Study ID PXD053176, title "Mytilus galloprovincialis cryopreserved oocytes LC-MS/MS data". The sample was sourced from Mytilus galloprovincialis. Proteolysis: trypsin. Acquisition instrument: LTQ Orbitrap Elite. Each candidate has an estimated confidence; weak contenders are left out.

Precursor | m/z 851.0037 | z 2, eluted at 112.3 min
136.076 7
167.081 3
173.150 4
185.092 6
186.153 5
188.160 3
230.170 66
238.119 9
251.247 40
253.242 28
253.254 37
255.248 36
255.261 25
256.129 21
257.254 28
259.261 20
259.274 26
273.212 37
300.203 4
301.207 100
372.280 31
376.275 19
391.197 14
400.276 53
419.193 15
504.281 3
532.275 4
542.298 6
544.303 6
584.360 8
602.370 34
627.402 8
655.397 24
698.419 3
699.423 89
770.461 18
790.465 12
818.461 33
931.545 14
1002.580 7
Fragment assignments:
376.275	y1
602.370	y3
699.423	y4
770.461	y5
301.207	b1
400.276	b2
584.360	b4
655.397	b5
818.461	b6
931.545	b7
1002.580	b8
273.212	a1
372.280	a2
627.402	a5
790.465	a6
167.081	int PS-H2O
185.092	int PS
238.119	int PSA-H2O
256.129	int PSA
419.193	int PSAY
532.275	int PSAYI
136.076	Imm-Y
230.170	intact tag
Proposed sequence: [TMT6plex]-AVPSAYIAPPEK[TMT6plex] (99%)
PTMs: a TMT 6/10/11-plex tag on the N-terminus and a TMT 6/10/11-plex tag on K12
Formula: C74[13C]8H131N15[15N]2O21
Monoisotopic mass: 1699.9915 Da
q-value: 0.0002
Organism: Mytilus galloprovincialis
Neutral mass: 1699.993 Da
Order taken from the database: P3-S4, P10-E11